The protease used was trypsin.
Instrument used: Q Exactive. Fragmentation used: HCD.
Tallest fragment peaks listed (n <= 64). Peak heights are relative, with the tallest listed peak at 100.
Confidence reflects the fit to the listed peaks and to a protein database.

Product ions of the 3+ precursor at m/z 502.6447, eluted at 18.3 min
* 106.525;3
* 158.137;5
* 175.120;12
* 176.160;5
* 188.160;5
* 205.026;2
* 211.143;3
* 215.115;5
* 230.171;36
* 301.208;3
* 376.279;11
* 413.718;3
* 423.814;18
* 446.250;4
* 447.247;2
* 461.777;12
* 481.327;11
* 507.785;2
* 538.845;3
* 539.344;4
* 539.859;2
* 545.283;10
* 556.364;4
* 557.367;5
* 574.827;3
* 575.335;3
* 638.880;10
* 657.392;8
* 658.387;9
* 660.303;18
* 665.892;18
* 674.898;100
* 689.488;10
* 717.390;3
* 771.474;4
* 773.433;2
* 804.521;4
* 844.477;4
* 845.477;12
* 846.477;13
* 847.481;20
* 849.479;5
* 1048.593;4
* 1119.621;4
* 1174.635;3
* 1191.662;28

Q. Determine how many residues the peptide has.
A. Peptide length = 7 residues.

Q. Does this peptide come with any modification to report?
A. Yes, the peptide carries a TMT 6/10/11-plex tag on the N-terminus, a TMT 6/10/11-plex tag on K6 and a TMT 6/10/11-plex tag on K7.

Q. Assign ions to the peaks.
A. 230.171 -> whole tag; 301.208 -> b1+; 376.279 -> y1+; 423.814 -> y3++; 481.327 -> y4++; 538.845 -> y5++; 539.344 -> y5++ M+1; 545.283 -> b3+; 660.303 -> b4+

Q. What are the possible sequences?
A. (+229.16)-AEDDLK(+229.16)K(+229.16)
ID confidence: 0.99
Competing matches: nothing close

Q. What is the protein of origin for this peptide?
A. Troponin T, fast skeletal muscle (TNNT3, P45378), residues 148 to 154.

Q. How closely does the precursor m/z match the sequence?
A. That is an error of +3.5 ppm, since the calculated m/z is 502.6429.

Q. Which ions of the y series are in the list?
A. y1, y3, y4 and y5.

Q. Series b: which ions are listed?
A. b1, b3 and b4.